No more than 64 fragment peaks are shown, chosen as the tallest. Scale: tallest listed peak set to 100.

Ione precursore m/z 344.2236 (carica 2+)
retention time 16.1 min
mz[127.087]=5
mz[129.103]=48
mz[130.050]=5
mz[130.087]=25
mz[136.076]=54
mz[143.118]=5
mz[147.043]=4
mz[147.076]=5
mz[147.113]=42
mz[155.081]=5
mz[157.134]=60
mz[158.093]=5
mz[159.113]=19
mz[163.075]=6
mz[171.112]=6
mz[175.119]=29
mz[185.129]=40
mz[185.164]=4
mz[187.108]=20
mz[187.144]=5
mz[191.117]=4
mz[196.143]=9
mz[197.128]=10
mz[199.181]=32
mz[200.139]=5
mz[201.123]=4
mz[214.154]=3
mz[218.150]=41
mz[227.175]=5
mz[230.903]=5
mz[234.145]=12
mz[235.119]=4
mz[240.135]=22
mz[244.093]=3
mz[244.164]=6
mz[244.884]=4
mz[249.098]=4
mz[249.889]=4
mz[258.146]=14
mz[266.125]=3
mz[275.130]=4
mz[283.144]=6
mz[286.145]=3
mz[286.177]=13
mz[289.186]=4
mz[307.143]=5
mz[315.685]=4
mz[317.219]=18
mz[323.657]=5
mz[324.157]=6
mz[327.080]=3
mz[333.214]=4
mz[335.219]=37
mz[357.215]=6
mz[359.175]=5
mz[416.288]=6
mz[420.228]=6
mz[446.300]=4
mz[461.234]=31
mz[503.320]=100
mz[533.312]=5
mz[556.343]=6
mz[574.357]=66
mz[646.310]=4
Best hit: LASVVAK
Confidence: 0.99
Intensity explained: 65% | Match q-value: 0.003 | Protein: Large ribosomal subunit protein uL13 (rpl13a, Q553M7) | Protein's organism: Dictyostelium discoideum
Interpreted peaks: 129.103 = y1-H2O, 130.087 = y1-NH3, 143.118 = int(VA-CO), 147.113 = y1, 157.134 = a2, 159.113 = int(SV-CO), 171.112 = int(VA), 185.129 = b2, 187.108 = int(SV), 200.139 = y2-H2O, 201.123 = y2-NH3, 218.150 = y2, 240.135 = int(ASV-H2O), 244.164 = a3, 258.146 = int(ASV), 286.177 = int(SVV), 317.219 = y3, 335.219 = precursor-H2O^2, 357.215 = int(ASVV), 416.288 = y4, 503.320 = y5, 556.343 = y6-H2O, 574.357 = y6

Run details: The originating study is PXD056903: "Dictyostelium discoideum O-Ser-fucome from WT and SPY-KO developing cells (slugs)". In terms of species, the sample is from Dictyostelium discoideum. O-fucosylated proteins of Dictyostelium discoideum slugs were captured by immunoprecipitation with anti-O-Ser-fucose antibodies. Wild-type AX3 was compared with a spy knockout lacking the O-fucosyltransferase, using three biological replicates with three technical replicates each. Experimental condition: strain: AX3; genotype: wild type; treatment: immunoprecipitation with anti-O-Ser-fucose antibody; extract: anti-FOS immunoprecipitate. Cleaved with trypsin. Instrument: Q Exactive Plus (fragmentation by HCD).